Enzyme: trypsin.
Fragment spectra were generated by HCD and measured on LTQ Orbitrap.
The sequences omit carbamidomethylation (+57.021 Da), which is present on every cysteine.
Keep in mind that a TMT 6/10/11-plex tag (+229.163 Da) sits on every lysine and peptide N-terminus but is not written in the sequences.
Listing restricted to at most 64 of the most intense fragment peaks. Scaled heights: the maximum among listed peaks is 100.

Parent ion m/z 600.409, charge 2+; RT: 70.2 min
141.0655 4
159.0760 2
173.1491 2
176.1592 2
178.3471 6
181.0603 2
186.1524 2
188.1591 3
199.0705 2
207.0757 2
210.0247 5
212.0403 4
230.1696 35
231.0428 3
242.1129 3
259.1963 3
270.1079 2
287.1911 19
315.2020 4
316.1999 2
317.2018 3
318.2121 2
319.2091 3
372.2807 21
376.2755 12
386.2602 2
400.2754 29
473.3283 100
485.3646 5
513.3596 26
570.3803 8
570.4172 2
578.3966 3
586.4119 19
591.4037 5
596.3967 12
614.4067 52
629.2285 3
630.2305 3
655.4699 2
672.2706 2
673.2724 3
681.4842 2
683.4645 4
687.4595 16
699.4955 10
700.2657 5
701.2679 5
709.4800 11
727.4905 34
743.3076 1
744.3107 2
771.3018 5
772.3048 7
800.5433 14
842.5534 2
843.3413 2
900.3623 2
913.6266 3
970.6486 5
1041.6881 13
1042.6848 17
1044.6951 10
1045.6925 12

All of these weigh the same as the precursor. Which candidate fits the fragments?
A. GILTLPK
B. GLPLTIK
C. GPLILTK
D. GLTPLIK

Answer: A
Series b and y, matched ions: 11 for A, 5 for B, 3 for C and 6 for D.

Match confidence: high, 99%
Fragment annotation: 230.1696 (whole tag) | 259.1963 (a1) | 287.1911 (b1) | 372.2807 (a2) | 376.2755 (y1) | 400.2754 (b2) | 473.3283 (y2) | 485.3646 (a3) | 513.3596 (b3) | 586.4119 (y3) | 591.4037 (parent-18^2) | 596.3967 (b4-18) | 614.4067 (b4) | 687.4595 (y4) | 699.4955 (a5) | 709.4800 (b5-18) | 727.4905 (b5) | 800.5433 (y5) | 913.6266 (y6)